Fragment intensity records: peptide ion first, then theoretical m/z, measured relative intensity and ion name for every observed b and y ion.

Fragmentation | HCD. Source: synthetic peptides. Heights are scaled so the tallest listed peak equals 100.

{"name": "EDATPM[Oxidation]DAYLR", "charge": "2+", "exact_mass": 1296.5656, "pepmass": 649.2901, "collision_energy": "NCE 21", "msms": [[175.12, 4.0, "y1"], [245.08, 8.0, "b2"], [288.20, 3.0, "y2"], [316.11, 10.0, "b3"], [417.16, 32.0, "b4"], [441.21, 58.0, "y7^2"], [451.27, 7.0, "y3"], [491.74, 14.0, "y8^2"], [522.30, 4.0, "y4"], [527.26, 6.0, "y9^2"], [584.77, 2.0, "y10^2"], [784.37, 3.0, "y6"], [847.31, 3.0, "b8"], [881.42, 100.0, "y7"], [982.47, 8.0, "y8"], [1053.50, 6.0, "y9"]]}

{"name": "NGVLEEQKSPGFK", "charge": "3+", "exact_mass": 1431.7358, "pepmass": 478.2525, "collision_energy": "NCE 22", "msms": [[172.07, 9.0, "b2"], [271.14, 13.0, "b3"], [448.26, 5.0, "y4"], [460.75, 4.0, "y8^2"], [525.27, 17.0, "y9^2"], [535.29, 3.0, "y5"], [581.81, 100.0, "y10^2"], [631.34, 19.0, "y11^2"], [659.85, 25.0, "y12^2"]]}

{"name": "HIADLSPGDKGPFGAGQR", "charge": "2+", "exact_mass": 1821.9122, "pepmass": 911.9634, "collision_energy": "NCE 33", "msms": [[175.12, 7.0, "y1"], [251.15, 91.0, "b2"], [322.19, 13.0, "b3"], [360.20, 3.0, "y3"], [437.21, 55.0, "b4"], [550.30, 27.0, "b5"], [593.80, 27.0, "y12^2"], [637.33, 46.0, "b6"], [693.86, 7.0, "y14^2"], [732.38, 11.0, "y7"], [786.89, 43.0, "y16^2"], [789.40, 33.0, "y8"], [843.43, 5.0, "y17^2"], [906.43, 15.0, "b9"], [917.50, 81.0, "y9"], [1032.52, 11.0, "y10"], [1089.54, 4.0, "y11"], [1186.60, 100.0, "y12"], [1273.63, 47.0, "y13"], [1386.71, 27.0, "y14"], [1501.74, 11.0, "y15"], [1572.78, 33.0, "y16"]]}

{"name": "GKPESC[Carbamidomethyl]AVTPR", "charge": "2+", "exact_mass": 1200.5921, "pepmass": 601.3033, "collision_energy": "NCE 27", "msms": [[186.12, 17.0, "b2"], [272.17, 3.0, "y2"], [373.22, 4.0, "y3"], [412.22, 1.0, "b4"], [472.29, 1.0, "y4"], [508.75, 100.0, "y9^2"], [543.32, 2.0, "y5"], [703.36, 3.0, "y6"], [790.39, 10.0, "y7"], [829.39, 2.0, "b8"], [919.43, 4.0, "y8"], [930.43, 1.0, "b9"], [1016.48, 37.0, "y9"]]}

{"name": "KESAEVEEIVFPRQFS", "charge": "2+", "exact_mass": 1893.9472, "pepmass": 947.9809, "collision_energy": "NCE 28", "msms": [[258.14, 15.4, "b2"], [345.18, 7.7, "b3"], [416.21, 11.5, "b4"], [537.28, 7.7, "y4"], [545.26, 26.9, "b5"], [626.32, 3.8, "y10^2"], [634.33, 100.0, "y5"], [644.33, 34.6, "b6"], [757.90, 3.8, "b13^2"], [773.37, 15.4, "b7"], [781.40, 92.3, "y6"], [821.93, 11.5, "b14^2"], [880.47, 69.2, "y7"], [895.46, 23.1, "b15^2"], [902.41, 23.1, "b8"], [993.55, 38.5, "y8"], [1015.49, 26.9, "b9"], [1114.56, 30.8, "b10"], [1122.59, 30.8, "y9"], [1251.64, 46.1, "y10"], [1261.63, 23.1, "b11"], [1350.71, 23.1, "y11"], [1479.75, 3.8, "y12"]]}

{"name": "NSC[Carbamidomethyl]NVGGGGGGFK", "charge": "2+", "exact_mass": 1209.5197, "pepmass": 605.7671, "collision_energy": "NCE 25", "msms": [[147.11, 3.0, "y1"], [202.08, 11.0, "b2"], [362.11, 11.0, "b3"], [465.25, 2.0, "y5"], [476.16, 9.0, "b4"], [505.23, 18.0, "y11^2"], [522.27, 5.0, "y6"], [548.75, 9.0, "y12^2"], [575.22, 24.0, "b5"], [579.29, 14.0, "y7"], [636.31, 100.0, "y8"], [735.38, 23.0, "y9"], [849.42, 30.0, "y10"], [1009.45, 20.0, "y11"]]}

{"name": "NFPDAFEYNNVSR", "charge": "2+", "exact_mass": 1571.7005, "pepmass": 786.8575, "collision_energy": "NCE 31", "msms": [[175.12, 7.0, "y1"], [262.12, 13.0, "b2"], [262.15, 9.0, "y2"], [359.17, 5.0, "b3"], [361.22, 5.0, "y3"], [475.26, 6.0, "y4"], [545.24, 2.0, "b5"], [589.31, 18.0, "y5"], [656.30, 45.0, "y11^2"], [692.30, 1.0, "b6"], [729.84, 3.0, "y12^2"], [752.37, 48.0, "y6"], [881.41, 52.0, "y7"], [1028.48, 48.0, "y8"], [1099.52, 47.0, "y9"], [1214.54, 40.0, "y10"], [1311.60, 100.0, "y11"]]}

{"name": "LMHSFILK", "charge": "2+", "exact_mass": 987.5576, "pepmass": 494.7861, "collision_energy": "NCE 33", "msms": [[147.11, 69.0, "y1"], [245.13, 7.0, "b2"], [260.20, 41.0, "y2"], [372.72, 100.0, "y6^2"], [373.28, 7.0, "y3"], [382.19, 21.0, "b3"], [438.24, 29.0, "y7^2"], [469.22, 8.0, "b4"], [520.35, 13.0, "y4"], [607.38, 50.0, "y5"], [616.29, 34.0, "b5"], [729.38, 30.0, "b6"], [744.44, 71.0, "y6"], [842.46, 3.0, "b7"], [875.48, 18.0, "y7"]]}

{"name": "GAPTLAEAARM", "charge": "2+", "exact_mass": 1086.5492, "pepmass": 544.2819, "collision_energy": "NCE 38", "msms": [[129.07, 5.0, "b2"], [150.06, 3.0, "y1"], [226.12, 3.0, "b3"], [306.16, 4.0, "y2"], [327.17, 4.0, "b4"], [377.20, 7.0, "y3"], [440.25, 2.0, "b5"], [448.23, 32.0, "y4"], [480.25, 15.0, "y9^2"], [577.28, 39.0, "y5"], [648.31, 100.0, "y6"], [761.40, 73.0, "y7"], [862.45, 56.0, "y8"], [959.50, 11.0, "y9"]]}

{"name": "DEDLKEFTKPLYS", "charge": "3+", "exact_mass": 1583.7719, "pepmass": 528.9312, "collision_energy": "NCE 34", "msms": [[106.05, 100.0, "y1"], [245.08, 61.0, "b2"], [269.11, 33.0, "y2"], [360.10, 57.0, "b3"], [473.19, 7.0, "b4"], [479.25, 26.0, "y4"], [556.80, 25.0, "y9^2"], [602.30, 3.0, "b10^2"], [607.34, 10.0, "y5"], [613.34, 8.0, "y10^2"], [658.84, 3.0, "b11^2"], [670.86, 19.0, "y11^2"], [708.39, 9.0, "y6"], [730.33, 10.0, "b6"], [735.38, 3.0, "y12^2"], [740.37, 2.0, "b12^2"], [855.46, 7.0, "y7"], [877.39, 4.0, "b7"], [978.44, 3.0, "b8"], [984.50, 8.0, "y8"], [1106.54, 2.0, "b9"], [1112.60, 1.0, "y9"]]}